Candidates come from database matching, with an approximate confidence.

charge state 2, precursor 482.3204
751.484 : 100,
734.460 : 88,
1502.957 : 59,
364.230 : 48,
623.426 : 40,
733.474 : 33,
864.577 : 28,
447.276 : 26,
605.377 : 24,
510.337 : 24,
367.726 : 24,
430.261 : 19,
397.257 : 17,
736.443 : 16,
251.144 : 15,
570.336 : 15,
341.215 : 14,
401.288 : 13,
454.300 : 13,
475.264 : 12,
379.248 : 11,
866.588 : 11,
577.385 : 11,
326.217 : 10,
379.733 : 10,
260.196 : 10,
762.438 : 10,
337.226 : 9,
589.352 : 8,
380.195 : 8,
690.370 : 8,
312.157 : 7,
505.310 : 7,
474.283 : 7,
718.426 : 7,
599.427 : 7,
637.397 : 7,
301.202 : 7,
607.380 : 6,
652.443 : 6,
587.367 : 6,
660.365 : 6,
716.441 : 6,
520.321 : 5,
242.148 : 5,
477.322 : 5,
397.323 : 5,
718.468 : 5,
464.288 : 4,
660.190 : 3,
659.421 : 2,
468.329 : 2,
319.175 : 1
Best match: VIQLLHLK - 90% / VIQLLHIK - 10%
These differ only by I and L, which have the same mass.
Share of listed intensity explained: 45%
Bond coverage: 6 of 7
Observed mass: 962.626 Da
Peptide ends: one end was not made by the enzyme
What each peak is (first sequence):
260.196 → y2
397.257 → y3
510.337 → y4
623.426 → y5
751.484 → y6
864.577 → y7
341.215 → b3
454.300 → b4
379.248 → y3-H2O
734.460 → y6-NH3
367.726 → y6-NH3++
242.148 → internal IQ
477.322 → internal LLHL

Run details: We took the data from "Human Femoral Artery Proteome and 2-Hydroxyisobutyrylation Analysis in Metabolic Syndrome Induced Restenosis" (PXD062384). The sample was sourced from Homo sapiens. The study examines how metabolic syndrome relates to restenosis after stenting in peripheral arterial disease, profiling the proteome and lysine 2-hydroxyisobutyrylation (Khib) in human femoral artery tissue. Whole-proteome and Khib-modified peptide analyses were performed on restenotic vessels from patients with and without metabolic syndrome. Peptides were generated by digestion with trypsin. Mass spectrometer used: timsTOF Pro. Fragment m/z values are singly charged equivalents where a charge could be assigned, and as recorded otherwise.